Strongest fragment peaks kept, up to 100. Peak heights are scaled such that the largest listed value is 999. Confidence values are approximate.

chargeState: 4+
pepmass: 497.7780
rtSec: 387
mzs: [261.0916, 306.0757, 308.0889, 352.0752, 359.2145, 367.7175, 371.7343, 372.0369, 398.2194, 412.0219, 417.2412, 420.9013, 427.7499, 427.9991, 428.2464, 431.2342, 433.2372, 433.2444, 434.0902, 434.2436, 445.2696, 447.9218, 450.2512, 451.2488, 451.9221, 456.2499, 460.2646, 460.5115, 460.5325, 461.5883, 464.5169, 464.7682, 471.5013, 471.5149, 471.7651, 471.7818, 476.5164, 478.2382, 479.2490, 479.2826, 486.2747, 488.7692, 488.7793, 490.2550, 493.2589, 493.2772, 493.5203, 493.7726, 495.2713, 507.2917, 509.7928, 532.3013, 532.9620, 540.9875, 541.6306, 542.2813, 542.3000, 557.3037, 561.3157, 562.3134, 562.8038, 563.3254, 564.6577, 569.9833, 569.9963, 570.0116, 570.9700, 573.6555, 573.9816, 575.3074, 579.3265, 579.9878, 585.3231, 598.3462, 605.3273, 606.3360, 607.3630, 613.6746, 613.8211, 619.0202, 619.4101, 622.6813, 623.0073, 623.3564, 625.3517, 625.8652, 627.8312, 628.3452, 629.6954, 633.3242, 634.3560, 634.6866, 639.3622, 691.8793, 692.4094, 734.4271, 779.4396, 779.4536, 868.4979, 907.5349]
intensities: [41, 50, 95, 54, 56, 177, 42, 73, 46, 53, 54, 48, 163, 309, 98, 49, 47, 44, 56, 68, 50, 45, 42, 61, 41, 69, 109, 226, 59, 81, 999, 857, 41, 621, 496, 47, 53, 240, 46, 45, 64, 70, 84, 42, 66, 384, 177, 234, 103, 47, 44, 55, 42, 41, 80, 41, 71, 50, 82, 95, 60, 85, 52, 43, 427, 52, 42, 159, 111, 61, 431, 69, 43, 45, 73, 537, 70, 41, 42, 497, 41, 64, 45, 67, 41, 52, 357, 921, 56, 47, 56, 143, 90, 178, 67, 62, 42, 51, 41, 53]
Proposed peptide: ARSYKKMESKKRELFS [0.99]
Modified residues: none; Calculated mass: 1987.0673 Da; Precursor mass error: +7.8 ppm; Share of listed intensity explained: 34%; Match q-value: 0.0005; From protein: Thiol S-methyltransferase TMT1B (Tmt1b, Q9DD20); Species: Mus musculus; Order taken from the database: A1-Y4, E8-S9, K11-E13
Explained peaks:
- b6++, 367.7175
- b7++, 433.2372
- y7-H2O++, 445.2696
- y11+++, 461.5883
- b4, 478.2382
- y8-H2O++, 488.7793
- precursor-H2O++++, 493.2772
- precursor-NH3++++, 493.5203
- precursor-NH3++++ isotope, 493.7726
- internal SYKK, 507.2917
- b13+++, 541.6306
- y9++, 562.3134
- b14+++, 579.3265
- b10++, 605.3273
- b5, 606.3360
- y10++, 627.8312
- b15+++, 628.3452
- y5-H2O, 633.3242
- y11++, 691.8793
- b6, 734.4271
- y6, 779.4396
- b14++, 868.4979
- y7, 907.5349

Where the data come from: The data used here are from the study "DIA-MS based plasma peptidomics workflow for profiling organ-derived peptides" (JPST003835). Taxonomy: Mus musculus. Keep in mind that nobody digested this sample with a protease before measuring it. Which instrument? timsTOF HT.